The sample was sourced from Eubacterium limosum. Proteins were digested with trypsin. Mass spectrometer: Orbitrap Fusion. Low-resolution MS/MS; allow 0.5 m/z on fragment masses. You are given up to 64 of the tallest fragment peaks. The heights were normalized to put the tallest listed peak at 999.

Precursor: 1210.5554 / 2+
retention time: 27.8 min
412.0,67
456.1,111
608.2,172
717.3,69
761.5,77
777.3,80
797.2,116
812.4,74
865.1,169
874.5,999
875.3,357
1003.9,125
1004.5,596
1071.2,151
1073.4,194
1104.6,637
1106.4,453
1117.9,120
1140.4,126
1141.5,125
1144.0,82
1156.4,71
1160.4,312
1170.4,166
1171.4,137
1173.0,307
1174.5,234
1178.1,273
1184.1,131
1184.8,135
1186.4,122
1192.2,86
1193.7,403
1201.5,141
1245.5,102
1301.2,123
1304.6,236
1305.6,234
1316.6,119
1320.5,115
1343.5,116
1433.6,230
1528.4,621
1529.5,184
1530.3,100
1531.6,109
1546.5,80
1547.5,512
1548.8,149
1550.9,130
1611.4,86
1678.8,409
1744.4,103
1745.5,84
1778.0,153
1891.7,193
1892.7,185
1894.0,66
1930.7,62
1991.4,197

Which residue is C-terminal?
Arginine, written R.

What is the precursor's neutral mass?
2419.096 Da, from (m/z − 1.00728) × 2.

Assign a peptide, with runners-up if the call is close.
GSGEVVDVEDEEATEPTGETTIR (prob. 99%)

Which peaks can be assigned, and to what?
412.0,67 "b_5-H2O"
456.1,111 "n/a"
608.2,172 "n/a"
717.3,69 "y_13²⁺"
761.5,77 "n/a"
777.3,80 "y_7"
797.2,116 "n/a"
812.4,74 "n/a"
865.1,169 "n/a"
874.5,999 "y_8"
875.3,357 "y_8 iso1"
1003.9,125 "n/a"
1004.5,596 "n/a"
1071.2,151 "n/a"
1073.4,194 "n/a"
1104.6,637 "y_10"
1106.4,453 "n/a"
1117.9,120 "n/a"
1140.4,126 "n/a"
1141.5,125 "n/a"
1144.0,82 "n/a"
1156.4,71 "n/a"
1160.4,312 "n/a"
1170.4,166 "n/a"
1171.4,137 "n/a"
1173.0,307 "y_22-H2O²⁺"
1174.5,234 "n/a"
1178.1,273 "n/a"
1184.1,131 "n/a"
1184.8,135 "n/a"
1186.4,122 "n/a"
1192.2,86 "n/a"
1193.7,403 "n/a"
1201.5,141 "precursor-H2O²⁺"
1245.5,102 "b_12"
1301.2,123 "n/a"
1304.6,236 "y_12"
1305.6,234 "y_12 iso1"
1316.6,119 "b_13"
1320.5,115 "n/a"
1343.5,116 "n/a"
1433.6,230 "y_13"
1528.4,621 "n/a"
1529.5,184 "n/a"
1530.3,100 "n/a"
1531.6,109 "n/a"
1546.5,80 "b_15"
1547.5,512 "n/a"
1548.8,149 "y_14"
1550.9,130 "n/a"
1611.4,86 "n/a"
1678.8,409 "n/a"
1744.4,103 "n/a"
1745.5,84 "n/a"
1778.0,153 "n/a"
1891.7,193 "y_17"
1892.7,185 "y_17 iso1"
1894.0,66 "n/a"
1930.7,62 "b_19"
1991.4,197 "n/a"

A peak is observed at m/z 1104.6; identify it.
Ion: y_10. m/z: 1104.6. Corresponds to the last 10 residues (TEPTGETTIR), charge 1+.

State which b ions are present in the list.
b12, b13, b15 and b19.